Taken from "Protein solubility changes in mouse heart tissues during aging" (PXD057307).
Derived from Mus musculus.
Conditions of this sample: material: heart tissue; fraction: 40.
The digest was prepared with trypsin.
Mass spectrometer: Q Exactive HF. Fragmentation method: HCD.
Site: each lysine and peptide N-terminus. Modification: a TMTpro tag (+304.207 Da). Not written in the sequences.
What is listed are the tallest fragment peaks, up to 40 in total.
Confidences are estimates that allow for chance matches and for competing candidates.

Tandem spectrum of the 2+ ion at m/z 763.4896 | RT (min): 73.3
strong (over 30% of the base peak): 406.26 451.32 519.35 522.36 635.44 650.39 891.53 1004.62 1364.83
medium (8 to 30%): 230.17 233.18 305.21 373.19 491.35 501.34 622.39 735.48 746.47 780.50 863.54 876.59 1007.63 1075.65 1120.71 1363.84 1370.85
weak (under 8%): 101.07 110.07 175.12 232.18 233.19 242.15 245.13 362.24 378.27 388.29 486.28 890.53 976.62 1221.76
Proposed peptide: TLMLQIAK - 0.99
Modified residues: only the fixed ones
Elemental formula: C57[13C]14H126N12[15N]4O17S
Calculated mass: 1524.9559 Da
Matched intensity: 79%
Bond coverage: 6 of 7
Precursor neutral mass: 1524.965 Da
Order not fixed by the main ion series: L4-Q5
Peak labels:
* 101.07 = Imm-Q
* 242.15 = LQ internal
* 245.13 = LM internal
* 305.21 = cleaved tag
* 373.19 = MLQ internal
* 378.27 = a1
* 406.26 = b1
* 451.32 = y1
* 486.28 = LMLQ internal
* 491.35 = a2
* 501.34 = b2-H2O
* 519.35 = b2
* 522.36 = y2
* 622.39 = a3
* 635.44 = y3
* 650.39 = b3
* 746.47 = y4-NH3
* 863.54 = a5
* 876.59 = y5
* 891.53 = b5
* 976.62 = a6
* 1004.62 = b6
* 1007.63 = y6
* 1075.65 = b7
* 1120.71 = y7